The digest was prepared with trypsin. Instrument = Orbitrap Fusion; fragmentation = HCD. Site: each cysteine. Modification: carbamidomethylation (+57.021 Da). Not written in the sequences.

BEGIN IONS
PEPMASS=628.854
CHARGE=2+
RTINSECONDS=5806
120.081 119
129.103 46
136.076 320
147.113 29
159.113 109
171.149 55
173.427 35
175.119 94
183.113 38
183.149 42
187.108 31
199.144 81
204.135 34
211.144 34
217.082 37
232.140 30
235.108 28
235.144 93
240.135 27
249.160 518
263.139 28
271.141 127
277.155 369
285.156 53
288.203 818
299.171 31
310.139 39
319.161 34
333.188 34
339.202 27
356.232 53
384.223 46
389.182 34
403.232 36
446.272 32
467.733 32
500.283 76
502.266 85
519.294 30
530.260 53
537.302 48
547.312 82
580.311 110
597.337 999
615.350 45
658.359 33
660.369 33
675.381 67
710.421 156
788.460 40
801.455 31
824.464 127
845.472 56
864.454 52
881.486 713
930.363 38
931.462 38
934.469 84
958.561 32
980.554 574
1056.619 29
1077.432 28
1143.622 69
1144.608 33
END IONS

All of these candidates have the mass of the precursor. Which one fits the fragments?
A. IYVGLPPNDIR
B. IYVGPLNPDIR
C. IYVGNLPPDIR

Answer: C (IYVGNLPPDIR).

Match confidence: 99%
Identified fragments: y1 = 175.119 | y2 = 288.203 | y3 = 403.232 | y4 = 500.283 | y5 = 597.337 | y5^2+ = 299.171 | y6 = 710.421 | y7 = 824.464 | y8 = 881.486 | y9 = 980.554 | y10 = 1143.622 | b2 = 277.155 | b6 = 660.369 | y5-NH3 = 580.311 | y8-NH3 = 864.454 | b5-NH3 = 530.260 | a2 = 249.160 | internal LP-CO = 183.149 | internal LP = 211.144 | internal YV-CO = 235.144 | internal YV = 263.139 | internal VGN = 271.141 | internal GNL = 285.156 | internal PPD = 310.139 | internal VGNL = 384.223 | immonium Y = 136.076